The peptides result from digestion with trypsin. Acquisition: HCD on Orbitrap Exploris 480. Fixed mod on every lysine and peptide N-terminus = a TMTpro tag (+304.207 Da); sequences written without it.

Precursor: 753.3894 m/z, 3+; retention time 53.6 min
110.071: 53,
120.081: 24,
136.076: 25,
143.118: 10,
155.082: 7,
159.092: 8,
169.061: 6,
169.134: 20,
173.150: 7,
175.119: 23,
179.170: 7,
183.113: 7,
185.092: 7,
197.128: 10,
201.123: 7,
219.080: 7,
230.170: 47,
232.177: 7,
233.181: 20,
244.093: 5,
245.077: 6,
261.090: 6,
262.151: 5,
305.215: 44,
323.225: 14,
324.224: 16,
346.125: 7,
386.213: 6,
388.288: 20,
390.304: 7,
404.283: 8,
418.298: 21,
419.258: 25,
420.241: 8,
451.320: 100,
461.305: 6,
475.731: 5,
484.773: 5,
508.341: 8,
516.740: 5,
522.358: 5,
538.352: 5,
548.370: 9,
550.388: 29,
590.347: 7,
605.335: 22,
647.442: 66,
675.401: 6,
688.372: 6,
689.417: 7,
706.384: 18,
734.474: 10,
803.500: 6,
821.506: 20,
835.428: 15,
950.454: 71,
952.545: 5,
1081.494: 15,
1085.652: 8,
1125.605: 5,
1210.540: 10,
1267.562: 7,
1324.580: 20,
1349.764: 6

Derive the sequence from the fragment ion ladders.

With a charge of 3+, the precursor at m/z 753.3894 amounts to 2257.146 Da as a neutral molecule.

y-ion series, C-terminus onward, starting at 19.018 (water plus a proton):
y1 451.320: +432.302 = K(+304.21)
y2 550.388: +99.068 = V
y3 647.442: +97.054 = P
y4 734.474: +87.032 = S
y5 821.506: +87.032 = S
The last y ion falls 1436.65 short of MH+, which corresponds to a stretch of undetermined residues

b series from the N-terminal end, starting value H+ (1.007):
b1 419.258: +418.251 = N with the terminal +304.21
b2 605.335: +186.077 = W
b3 706.384: +101.049 = T
b4 835.428: +129.044 = E
b5 950.454: +115.026 = D
b6 1081.494: +131.040 = M
b7 1210.540: +129.046 = E
b8 1267.562: +57.022 = G
b9 1324.580: +57.018 = G

Given the precursor mass, the b ion at 1324.580 and the y ion at 821.506 break bonds that are 113.07 apart: L/I

The peptide comes out as NWTEDMEGGISSPVK, calculated mass 2257.155 Da. Caveat: nothing in these steps tells L from I.

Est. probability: 0.99
Marked peaks: 159.092 Imm-W, 169.134 PV-CO internal, 183.113 IS-H2O internal, 185.092 SP internal, 197.128 PV internal, 201.123 IS internal, 244.093 EGG internal, 245.077 ED internal, 261.090 ME internal, 305.215 tag ion, 324.224 y3²⁺, 346.125 TED internal, 419.258 b1, 451.320 y1, 550.388 y2, 605.335 b2, 647.442 y3, 688.372 b3-H2O, 706.384 b3, 734.474 y4, 803.500 y5-H2O, 821.506 y5, 835.428 b4, 950.454 b5, 1081.494 b6, 1210.540 b7, 1267.562 b8, 1324.580 b9